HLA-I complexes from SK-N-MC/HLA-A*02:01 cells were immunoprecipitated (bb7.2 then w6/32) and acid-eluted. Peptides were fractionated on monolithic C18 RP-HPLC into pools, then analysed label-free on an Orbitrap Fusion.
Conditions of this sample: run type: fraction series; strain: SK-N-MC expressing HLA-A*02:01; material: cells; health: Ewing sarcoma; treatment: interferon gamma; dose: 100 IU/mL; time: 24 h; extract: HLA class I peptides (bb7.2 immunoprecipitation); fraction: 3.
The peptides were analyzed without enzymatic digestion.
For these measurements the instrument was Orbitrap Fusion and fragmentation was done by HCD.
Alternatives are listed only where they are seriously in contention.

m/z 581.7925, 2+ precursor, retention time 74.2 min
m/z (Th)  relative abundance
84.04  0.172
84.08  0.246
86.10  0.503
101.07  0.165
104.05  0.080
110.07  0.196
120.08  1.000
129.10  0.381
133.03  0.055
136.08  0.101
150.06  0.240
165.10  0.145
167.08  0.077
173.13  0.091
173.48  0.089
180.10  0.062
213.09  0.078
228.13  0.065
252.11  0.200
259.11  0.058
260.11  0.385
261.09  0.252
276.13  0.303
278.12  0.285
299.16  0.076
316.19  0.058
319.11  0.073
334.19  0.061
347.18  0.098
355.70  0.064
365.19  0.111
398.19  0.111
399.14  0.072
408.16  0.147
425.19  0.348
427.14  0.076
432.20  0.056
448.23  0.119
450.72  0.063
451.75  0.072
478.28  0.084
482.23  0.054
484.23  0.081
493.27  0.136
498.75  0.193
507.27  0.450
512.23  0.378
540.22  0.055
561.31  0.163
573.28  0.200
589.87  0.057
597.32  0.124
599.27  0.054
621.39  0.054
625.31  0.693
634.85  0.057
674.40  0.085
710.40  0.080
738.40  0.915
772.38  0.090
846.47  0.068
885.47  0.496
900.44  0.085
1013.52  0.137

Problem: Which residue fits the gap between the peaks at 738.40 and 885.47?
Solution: Gap: 147.07 | Match: phenylalanine (F) | Residue mass: 147.07

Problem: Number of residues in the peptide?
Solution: Length: 9 residues.

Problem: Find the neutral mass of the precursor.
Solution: That works out to 1161.570 Da: (m/z − 1.00728) × 2.

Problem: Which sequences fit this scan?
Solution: IM(+15.99)HNLIFQM - 99%

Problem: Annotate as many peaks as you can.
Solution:
mz,ion
84.04,imm. Q-NH3
86.10,imm. L/I
101.07,imm. Q
104.05,imm. M
110.07,imm. H
120.08,imm. F
150.06,y1+
228.13,internal NL
252.11,internal HN
260.11,y2-H2O+
261.09,y2-NH3+
276.13,internal FQ
278.12,y2+
334.19,b3-CH4SO+
365.19,internal HNL
398.19,b3+
399.14,internal M(+15.99)HN
408.16,y3-NH3+
425.19,y3+
448.23,b4-CH4SO+
478.28,internal HNLI
484.23,a4+
498.75,b8-NH3++
507.27,b8++
512.23,b4+
561.31,b5-CH4SO+
573.28,p-NH3++
597.32,a5+
625.31,b5+
674.40,b6-CH4SO+
710.40,a6+
738.40,b6+
885.47,b7+
1013.52,b8+

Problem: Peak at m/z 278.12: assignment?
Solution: m/z: 278.12 | Ion: y2+ | Description: the last 2 residues (QM), charge 1+